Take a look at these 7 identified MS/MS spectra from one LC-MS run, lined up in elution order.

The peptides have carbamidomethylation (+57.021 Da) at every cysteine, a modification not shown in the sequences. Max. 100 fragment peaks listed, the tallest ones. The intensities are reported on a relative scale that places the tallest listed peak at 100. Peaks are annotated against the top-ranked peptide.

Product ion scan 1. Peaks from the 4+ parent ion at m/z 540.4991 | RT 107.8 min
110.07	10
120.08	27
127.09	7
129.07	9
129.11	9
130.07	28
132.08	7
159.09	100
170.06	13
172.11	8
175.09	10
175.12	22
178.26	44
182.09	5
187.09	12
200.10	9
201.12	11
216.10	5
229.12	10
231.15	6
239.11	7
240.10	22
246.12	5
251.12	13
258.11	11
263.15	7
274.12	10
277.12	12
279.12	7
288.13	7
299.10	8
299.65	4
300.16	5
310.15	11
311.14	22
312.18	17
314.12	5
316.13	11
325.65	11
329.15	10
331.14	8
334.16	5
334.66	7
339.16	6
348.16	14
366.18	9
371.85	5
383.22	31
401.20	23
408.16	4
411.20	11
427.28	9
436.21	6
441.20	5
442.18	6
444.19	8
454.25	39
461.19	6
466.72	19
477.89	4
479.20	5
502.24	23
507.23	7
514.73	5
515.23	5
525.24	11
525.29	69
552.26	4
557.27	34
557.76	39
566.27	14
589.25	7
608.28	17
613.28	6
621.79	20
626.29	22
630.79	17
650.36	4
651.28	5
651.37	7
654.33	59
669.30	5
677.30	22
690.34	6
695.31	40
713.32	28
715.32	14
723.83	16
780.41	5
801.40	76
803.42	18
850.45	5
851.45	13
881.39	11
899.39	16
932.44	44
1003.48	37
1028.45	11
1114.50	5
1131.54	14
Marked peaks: y1 175.12, y2 312.18, y3 383.22, y4 454.25, y5 525.29, y5(2+) 263.15, y6 654.33, y7 801.40, y7(2+) 401.20, y8 932.44, y8(2+) 466.72, y9 1003.48, y9(2+) 502.24, y10 1131.54, y10(2+) 566.27, y11(2+) 630.79, y12(2+) 723.83, b3 310.15, b4 411.20, b5 525.24, b6 626.29, b7 713.32, b9 1028.45, b9(2+) 514.73, y10-NH3 1114.50, y10-H2O(2+) 557.27, y10-NH3(2+) 557.76, y11-H2O(2+) 621.79, y12-NH3(2+) 715.32, b5-H2O 507.23, b6-H2O 608.28, b7-H2O 695.31, b7-H2O(2+) 348.16, b8-H2O 881.39, b8-H2O(2+) 441.20, QA-CO internal 172.11, QA internal 200.10, TH internal 239.11, EQ-H2O internal 240.10, SW-CO internal 246.12, MF-CO internal 251.12, EQ internal 258.11, SW internal 274.12, FE internal 277.12, MF internal 279.12, WE-CO internal 288.13, EQA-H2O internal 311.14, WE internal 316.13, EQA internal 329.15, QAM internal 331.14, MFE internal 408.16, WEQ internal 444.19, AMFE internal 479.20, WEQA internal 515.23, H immonium 110.07, F immonium 120.08, W immonium 159.09
Sequence: ATHTNTSWEQAMFEAAAHR
Reliability: very strong, 99%

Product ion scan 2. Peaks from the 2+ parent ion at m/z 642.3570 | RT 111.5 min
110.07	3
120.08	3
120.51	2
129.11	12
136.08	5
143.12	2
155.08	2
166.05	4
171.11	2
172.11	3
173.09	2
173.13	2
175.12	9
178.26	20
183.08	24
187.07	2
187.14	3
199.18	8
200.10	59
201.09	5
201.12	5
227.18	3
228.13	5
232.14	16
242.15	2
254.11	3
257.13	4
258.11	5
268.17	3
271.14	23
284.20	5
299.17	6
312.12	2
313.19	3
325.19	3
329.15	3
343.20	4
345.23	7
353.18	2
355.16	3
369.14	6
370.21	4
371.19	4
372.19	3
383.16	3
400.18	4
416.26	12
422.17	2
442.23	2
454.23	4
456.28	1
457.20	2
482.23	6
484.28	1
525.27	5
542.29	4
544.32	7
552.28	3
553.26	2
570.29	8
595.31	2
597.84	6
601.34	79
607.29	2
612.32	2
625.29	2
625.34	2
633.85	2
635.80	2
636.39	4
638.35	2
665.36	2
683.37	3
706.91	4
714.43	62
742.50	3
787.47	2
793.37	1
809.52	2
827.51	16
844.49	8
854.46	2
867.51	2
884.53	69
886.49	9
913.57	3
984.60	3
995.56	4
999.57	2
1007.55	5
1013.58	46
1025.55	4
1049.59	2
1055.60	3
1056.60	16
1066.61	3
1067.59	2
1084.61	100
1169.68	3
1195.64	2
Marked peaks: y1 175.12, y2 232.14, y3 345.23, y4 416.26, y5 544.32, y6 601.34, y7 714.43, y8 827.51, y9 884.53, y10 1013.58, y11 1084.61, b2 200.10, b3 271.14, b4 400.18, b5 457.20, b6 570.29, b7 683.37, y9-NH3 867.51, y10-H2O 995.56, y11-H2O 1066.61, y11-NH3 1067.59, y12-NH3 1195.64, y12-H2O(2+) 597.84, b2-NH3 183.08, b3-NH3 254.11, b4-NH3 383.16, b6-H2O 552.28, b6-NH3 553.26, b7-H2O 665.36, a2 172.11, a4 372.19, a6 542.29, parent-NH3(2+) 633.85, GL-CO internal 143.12, GL internal 171.11, AE-CO internal 173.09, EG internal 187.07, LL-CO internal 199.18, AE internal 201.09, LL internal 227.18, ALG internal 242.15, GQA internal 257.13, AEG internal 258.11, GLL internal 284.20, LGQ internal 299.17, QAL internal 313.19, QAE internal 329.15, LGQA internal 370.21, AEGL internal 371.19
Sequence: AQAEGLLGQALGR
Reliability: very strong, 99%

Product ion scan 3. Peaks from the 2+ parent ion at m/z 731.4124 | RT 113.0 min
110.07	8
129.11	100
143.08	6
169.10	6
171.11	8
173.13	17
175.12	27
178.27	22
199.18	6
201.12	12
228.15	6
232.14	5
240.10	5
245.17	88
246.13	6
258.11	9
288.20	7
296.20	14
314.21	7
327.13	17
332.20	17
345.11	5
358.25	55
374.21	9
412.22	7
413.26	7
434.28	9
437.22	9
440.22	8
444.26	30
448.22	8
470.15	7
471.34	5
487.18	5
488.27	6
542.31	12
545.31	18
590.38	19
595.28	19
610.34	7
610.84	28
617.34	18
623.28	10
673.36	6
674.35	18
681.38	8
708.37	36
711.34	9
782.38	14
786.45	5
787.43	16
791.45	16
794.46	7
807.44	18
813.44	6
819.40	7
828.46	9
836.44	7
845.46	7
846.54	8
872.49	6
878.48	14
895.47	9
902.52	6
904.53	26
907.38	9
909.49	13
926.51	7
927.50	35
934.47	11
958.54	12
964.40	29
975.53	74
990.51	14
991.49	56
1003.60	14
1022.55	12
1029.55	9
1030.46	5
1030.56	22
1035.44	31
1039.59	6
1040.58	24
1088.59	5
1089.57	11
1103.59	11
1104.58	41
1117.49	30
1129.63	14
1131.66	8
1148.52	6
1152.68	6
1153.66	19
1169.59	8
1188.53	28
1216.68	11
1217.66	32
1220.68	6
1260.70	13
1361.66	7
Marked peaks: y1 175.12, y2 232.14, y4 374.21, y6 610.34, y7 681.38, y8 794.46, y9 909.49, y12 1220.68, y12(2+) 610.84, b2 171.11, H immonium 110.07
Sequence: LGAPTLDLAHVAAGR
Reliability: strong, 90%
Apparently also in the isolation window: AADDNPAVLFSGER [z=2] - b2 143.08, b3 258.11, y4 448.22, b5 487.18, y5 595.28, y6 708.37, y7 807.44, y8 878.48, y9 975.53, y10 1089.57

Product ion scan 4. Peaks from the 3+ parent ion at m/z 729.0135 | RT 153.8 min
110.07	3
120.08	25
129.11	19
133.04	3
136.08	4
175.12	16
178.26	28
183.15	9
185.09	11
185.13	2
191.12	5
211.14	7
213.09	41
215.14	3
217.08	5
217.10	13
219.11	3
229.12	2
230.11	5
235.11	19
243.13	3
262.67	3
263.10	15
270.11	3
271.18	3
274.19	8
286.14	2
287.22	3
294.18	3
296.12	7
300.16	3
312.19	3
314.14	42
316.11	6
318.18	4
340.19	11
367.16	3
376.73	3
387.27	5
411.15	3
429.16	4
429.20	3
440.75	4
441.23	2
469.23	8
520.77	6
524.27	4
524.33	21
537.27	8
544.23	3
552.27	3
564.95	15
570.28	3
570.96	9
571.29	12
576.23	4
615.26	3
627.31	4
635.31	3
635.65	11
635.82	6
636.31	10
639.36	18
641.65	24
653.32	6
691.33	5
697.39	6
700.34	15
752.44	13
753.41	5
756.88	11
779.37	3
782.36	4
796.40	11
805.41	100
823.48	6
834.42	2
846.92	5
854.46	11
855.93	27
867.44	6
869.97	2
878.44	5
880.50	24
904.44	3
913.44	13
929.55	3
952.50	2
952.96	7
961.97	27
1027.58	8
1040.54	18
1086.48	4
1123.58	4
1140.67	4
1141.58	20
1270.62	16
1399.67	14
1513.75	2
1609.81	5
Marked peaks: y1 175.12, y2 274.19, y3 387.27, y4 524.33, y4(2+) 262.67, y5 639.36, y6 752.44, y6(2+) 376.73, y7 823.48, y8 880.50, y8(2+) 440.75, y9 1040.54, y9(2+) 520.77, y10 1141.58, y10(2+) 571.29, y11 1270.62, y11(2+) 635.82, y12 1399.67, y12(2+) 700.34, y13(2+) 756.88, y14 1609.81, y14(2+) 805.41, y15(2+) 855.93, y16(2+) 913.44, y17(2+) 961.97, y17(3+) 641.65, b2 263.10, b5 576.23, y12-H2O(2+) 691.33, y14-H2O(2+) 796.40, y15-H2O(2+) 846.92, y16-H2O(2+) 904.44, y17-H2O(2+) 952.96, a2 235.11, PL-CO internal 183.15, DP-CO internal 185.09, AL internal 185.13, PL internal 211.14, DP internal 213.09, LE-CO internal 215.14, DT internal 217.08, LD internal 229.12, LE internal 243.13, TPL-H2O internal 294.18, PDT-H2O internal 296.12, ALD internal 300.16, TPL internal 312.19, PDT internal 314.14, PLE internal 340.19, DPDT internal 429.16, TPLE internal 441.23, PLEE internal 469.23, PDTPL internal 524.27, PLEET internal 570.28, PDTPLE internal 653.32, H immonium 110.07, F immonium 120.08, C(cam) immonium 133.04
Sequence: FDPDTPLEETCGALDHIVR
Reliability: very strong, 99%

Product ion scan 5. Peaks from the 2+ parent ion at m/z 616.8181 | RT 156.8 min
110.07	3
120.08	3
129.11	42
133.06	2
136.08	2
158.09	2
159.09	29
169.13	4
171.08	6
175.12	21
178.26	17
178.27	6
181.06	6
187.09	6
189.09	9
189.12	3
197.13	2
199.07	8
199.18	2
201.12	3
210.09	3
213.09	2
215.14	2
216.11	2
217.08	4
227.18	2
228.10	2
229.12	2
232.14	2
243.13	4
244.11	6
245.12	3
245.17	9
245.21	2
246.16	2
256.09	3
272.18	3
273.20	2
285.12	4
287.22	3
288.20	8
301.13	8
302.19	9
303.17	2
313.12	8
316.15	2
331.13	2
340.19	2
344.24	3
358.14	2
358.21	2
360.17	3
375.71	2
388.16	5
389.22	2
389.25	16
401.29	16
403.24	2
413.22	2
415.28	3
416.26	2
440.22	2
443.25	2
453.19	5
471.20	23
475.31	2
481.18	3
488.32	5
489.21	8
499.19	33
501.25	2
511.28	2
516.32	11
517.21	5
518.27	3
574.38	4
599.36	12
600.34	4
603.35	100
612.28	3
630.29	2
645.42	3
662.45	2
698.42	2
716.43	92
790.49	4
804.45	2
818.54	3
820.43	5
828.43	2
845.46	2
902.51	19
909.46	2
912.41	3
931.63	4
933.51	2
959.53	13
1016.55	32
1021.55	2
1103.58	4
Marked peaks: y1 175.12, y2 288.20, y3 401.29, y4 516.32, y5 603.35, y6 716.43, y7 902.51, y8 959.53, y9 1016.55, y10 1103.58, b2 217.08, b4 331.13, b5 517.21, b6 630.29, y1-NH3 158.09, y6-H2O 698.42, y7-NH3(2+) 443.25, b2-H2O 199.07, b3-H2O 256.09, b4-H2O 313.12, b5-H2O 499.19, b6-H2O 612.28, a2 189.09, a5 489.21, LL-CO internal 199.18, IS internal 201.12, GW-CO internal 216.11, LL internal 227.18, DL internal 229.12, GW internal 244.11, GGW internal 301.13, ISD internal 316.15, SGGW internal 388.16, W immonium 159.09
Sequence: ESGGWISDLLR
Reliability: very strong, 99%

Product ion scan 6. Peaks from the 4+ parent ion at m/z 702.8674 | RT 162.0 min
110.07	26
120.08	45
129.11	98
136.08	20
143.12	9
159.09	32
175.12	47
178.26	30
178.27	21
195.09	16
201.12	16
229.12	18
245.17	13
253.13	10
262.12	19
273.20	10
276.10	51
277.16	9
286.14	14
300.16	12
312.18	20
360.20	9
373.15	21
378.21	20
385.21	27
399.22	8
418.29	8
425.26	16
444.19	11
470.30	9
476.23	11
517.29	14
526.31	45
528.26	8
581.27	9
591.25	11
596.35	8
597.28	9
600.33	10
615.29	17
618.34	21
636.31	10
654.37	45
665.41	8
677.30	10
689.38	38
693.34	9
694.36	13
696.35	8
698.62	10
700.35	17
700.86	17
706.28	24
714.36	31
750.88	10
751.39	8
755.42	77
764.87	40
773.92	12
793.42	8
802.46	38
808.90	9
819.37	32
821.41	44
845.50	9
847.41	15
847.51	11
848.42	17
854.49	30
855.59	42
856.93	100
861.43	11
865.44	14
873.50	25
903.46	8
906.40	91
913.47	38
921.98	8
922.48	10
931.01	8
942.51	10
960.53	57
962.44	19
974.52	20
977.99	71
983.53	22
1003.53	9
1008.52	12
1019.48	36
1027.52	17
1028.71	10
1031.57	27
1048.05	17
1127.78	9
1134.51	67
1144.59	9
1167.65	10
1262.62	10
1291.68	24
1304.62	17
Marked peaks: y1 175.12, y2 312.18, y3 425.26, y4 526.31, y5 654.37, y6 755.42, y6(2+) 378.21, y7 854.49, y8 983.53, y10 1167.65, y13(2+) 773.92, y16(2+) 931.01, y17(2+) 974.52, y18(2+) 1048.05, b2 195.09, b5 528.26, b6 615.29, b7 714.36, b8 861.43, b12 1262.62, b14(2+) 764.87, b15(2+) 821.41, b16(2+) 856.93, b17(2+) 913.47, b18(2+) 977.99, b19(2+) 1027.52, y16-NH3(2+) 922.48, b6-H2O 597.28, b7-H2O 696.35, b16-NH3(2+) 848.42, parent-NH3(4+) 698.62, VT internal 201.12, EV internal 229.12, H immonium 110.07, F immonium 120.08, Y immonium 136.08
Sequence: HGLGYSVFSSVQHEIALEVTQTIHR
Reliability: very strong, 99%

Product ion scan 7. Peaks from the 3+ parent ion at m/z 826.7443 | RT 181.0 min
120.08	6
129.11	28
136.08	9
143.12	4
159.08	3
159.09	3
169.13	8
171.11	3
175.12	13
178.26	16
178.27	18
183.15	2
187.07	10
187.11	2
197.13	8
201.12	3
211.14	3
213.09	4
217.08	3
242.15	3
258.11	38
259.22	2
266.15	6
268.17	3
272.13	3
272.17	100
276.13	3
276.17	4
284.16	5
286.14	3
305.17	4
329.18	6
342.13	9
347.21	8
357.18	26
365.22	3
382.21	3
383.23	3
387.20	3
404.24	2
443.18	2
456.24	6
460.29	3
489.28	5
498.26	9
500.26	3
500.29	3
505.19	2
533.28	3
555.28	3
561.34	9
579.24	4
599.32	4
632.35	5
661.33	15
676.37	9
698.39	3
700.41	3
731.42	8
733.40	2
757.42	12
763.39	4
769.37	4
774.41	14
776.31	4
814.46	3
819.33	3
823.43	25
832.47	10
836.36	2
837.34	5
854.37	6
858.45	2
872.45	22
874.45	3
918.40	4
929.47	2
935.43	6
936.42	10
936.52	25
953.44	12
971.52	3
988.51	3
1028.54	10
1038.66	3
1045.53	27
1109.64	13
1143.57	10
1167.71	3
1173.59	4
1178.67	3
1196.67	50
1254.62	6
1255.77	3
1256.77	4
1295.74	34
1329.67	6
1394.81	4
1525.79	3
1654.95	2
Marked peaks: y1 175.12, y2 272.17, y3 387.20, y6 700.41, y7 757.42, y8 872.45, y9 971.52, y10 1028.54, y11 1143.57, y13 1329.67, y15 1525.79, y15(2+) 763.39, b2 217.08, b5 579.24, b8 854.37, b9 953.44, b8-H2O 836.36, b8-NH3 837.34, b9-H2O 935.43, b9-NH3 936.42, PVS-H2O internal 266.15, AVP internal 268.17, VDG internal 272.13, GFA internal 276.13, PVS internal 284.16, VPVS internal 383.23, PVSVD internal 498.26, PVSVDG internal 555.28, F immonium 120.08
Sequence: TDTNFGFAVPVSVDGVDGSILDPR
Reliability: very strong, 99%

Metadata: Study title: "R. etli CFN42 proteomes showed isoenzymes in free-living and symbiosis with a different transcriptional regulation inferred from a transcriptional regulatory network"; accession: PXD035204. In terms of species, the sample is from Rhizobium etli CFN 42. Cells lysed in urea/CHAPS, reduced, alkylated with IAA, ethanol-precipitated, lysines chemically acetylated, trypsin-digested, SDC removed; nano-LC-MS/MS on Orbitrap, MaxQuant label-free identification. Cleaved with trypsin. Instrument = LTQ; fragmentation = HCD.